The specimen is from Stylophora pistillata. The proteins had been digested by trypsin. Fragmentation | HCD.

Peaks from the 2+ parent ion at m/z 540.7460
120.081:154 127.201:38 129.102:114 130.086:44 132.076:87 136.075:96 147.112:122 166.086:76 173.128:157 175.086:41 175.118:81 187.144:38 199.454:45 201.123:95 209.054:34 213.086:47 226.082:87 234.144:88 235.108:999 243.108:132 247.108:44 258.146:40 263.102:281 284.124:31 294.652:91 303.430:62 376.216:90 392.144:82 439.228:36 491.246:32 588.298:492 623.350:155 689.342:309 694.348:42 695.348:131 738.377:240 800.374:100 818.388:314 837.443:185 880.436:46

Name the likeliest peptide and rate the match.
DFETPDAASK
Reliability: 99%

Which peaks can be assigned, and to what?
120.08 immonium F, 129.10 y1-H2O+, 130.09 y1-NH3+, 147.11 y1+, 213.09 internal PD, 234.14 y2+, 235.11 a2+, 263.10 b2+, 284.12 internal PDA, 294.65 y6++, 376.22 y4+, 392.14 b3+, 491.25 y5+, 588.30 y6+, 689.34 y7+, 800.37 y8-H2O+, 818.39 y8+

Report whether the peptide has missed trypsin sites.
No missed cleavages.

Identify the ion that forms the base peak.
mz=235.108; ion=a2+; description=the first 2 residues (DF), charge 1+, minus CO

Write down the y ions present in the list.
y1, y2, y4, y5, y6, y7 and y8.